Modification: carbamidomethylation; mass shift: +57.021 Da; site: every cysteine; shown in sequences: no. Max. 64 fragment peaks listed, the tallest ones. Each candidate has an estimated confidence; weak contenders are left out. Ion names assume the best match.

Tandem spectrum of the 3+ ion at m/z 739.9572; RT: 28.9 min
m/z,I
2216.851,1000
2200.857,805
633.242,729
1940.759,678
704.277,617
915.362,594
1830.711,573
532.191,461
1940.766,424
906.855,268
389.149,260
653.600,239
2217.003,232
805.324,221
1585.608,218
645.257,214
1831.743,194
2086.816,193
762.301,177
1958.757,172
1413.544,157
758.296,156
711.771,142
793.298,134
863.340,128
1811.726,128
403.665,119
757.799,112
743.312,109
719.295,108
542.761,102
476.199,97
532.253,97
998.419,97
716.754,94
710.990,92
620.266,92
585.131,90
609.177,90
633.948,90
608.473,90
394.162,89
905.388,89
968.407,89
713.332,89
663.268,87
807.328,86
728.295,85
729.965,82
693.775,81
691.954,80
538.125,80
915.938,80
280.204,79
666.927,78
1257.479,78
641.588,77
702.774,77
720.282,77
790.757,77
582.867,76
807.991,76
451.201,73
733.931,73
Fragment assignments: 532.191 (y4), 633.242 (y5), 704.277 (y6), 805.324 (y7), 711.771 (y12(2+)), 793.298 (y13(2+)), 915.362 (y15(2+)), 2086.816 (y17), 389.149 (b3), 1413.544 (b11), 757.799 (b12(2+)), 394.162 (y7-H2O(2+)), 906.855 (y15-NH3(2+)), 1940.759 (y16-NH3), 863.340 (b15-H2O(2+)), 758.296 (b12(2+) isotope)
Proposed peptide: MEQPFYHDDSYTATGY(ph)GR (strong, 90%)
Modifications: phosphorylation on Y16 | Formula: C94H129N24O35PS | Bonds covered: 8 of 17 | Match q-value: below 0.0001 | Protein: Transcription factor JunB (JUNB, P17275) | Residues: 5-22 | Taxon: Homo sapiens | Neutral mass: 2216.850 Da | Order not shown by the fragments: E2-Q3, P4-F5, H7-Y11, G15-R18

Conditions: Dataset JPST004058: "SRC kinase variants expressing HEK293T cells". The sample under study is from Homo sapiens. The sample: strain: HEK293T; material: cell lysate; extract: TiO2 phosphopeptide enrichment. The proteins had been digested by trypsin.